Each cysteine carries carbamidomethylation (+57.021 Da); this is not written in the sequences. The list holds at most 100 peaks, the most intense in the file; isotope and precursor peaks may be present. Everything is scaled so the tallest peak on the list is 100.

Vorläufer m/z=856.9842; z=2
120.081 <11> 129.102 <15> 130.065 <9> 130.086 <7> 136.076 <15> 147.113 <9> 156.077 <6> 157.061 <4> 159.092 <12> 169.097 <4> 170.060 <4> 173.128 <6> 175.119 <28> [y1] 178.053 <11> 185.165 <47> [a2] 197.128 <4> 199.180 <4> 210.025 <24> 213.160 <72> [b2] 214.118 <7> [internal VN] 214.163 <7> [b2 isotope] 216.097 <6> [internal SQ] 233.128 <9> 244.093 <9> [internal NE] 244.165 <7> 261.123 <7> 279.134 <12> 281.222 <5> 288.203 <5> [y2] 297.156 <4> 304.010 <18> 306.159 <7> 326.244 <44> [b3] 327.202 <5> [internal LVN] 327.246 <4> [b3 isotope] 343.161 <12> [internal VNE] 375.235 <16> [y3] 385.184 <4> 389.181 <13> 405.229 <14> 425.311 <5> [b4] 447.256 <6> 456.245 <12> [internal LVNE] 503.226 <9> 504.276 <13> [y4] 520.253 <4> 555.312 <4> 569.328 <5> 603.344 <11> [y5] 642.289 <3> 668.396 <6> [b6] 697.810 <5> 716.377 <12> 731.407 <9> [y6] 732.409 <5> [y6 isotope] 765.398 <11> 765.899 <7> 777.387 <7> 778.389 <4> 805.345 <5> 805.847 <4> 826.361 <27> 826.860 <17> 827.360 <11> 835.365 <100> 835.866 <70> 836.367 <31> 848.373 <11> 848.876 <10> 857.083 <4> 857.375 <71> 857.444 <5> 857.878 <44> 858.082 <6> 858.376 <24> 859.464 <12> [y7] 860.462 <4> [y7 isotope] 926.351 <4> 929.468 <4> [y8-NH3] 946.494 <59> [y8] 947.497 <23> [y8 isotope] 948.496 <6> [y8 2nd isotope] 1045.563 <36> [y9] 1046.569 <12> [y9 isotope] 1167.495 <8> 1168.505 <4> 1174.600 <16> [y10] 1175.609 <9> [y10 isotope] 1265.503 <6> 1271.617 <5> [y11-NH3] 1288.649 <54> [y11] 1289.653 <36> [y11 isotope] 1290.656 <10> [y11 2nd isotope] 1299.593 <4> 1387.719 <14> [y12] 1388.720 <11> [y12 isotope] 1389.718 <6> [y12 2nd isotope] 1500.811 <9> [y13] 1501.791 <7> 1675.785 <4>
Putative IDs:
1. LVLVNEVSQQVESLR (confidence 99%)
PTMs: none | Calculated monoisotopic mass: 1711.9468 Da | Explained intensity: 45% | Protein: Small RNA 2'-O-methyltransferase (HENMT1, Q5T8I9) | Protein positions: 269-283 | Protein's organism: Homo sapiens

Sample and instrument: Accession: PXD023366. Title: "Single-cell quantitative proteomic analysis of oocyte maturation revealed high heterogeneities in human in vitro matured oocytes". The sample originates from Homo sapiens. Sample conditions: material: oocyte (single cell); time: metaphase II; treatment: in vivo maturation. Enzyme: trypsin. Data were collected with HCD fragmentation on Q Exactive HF.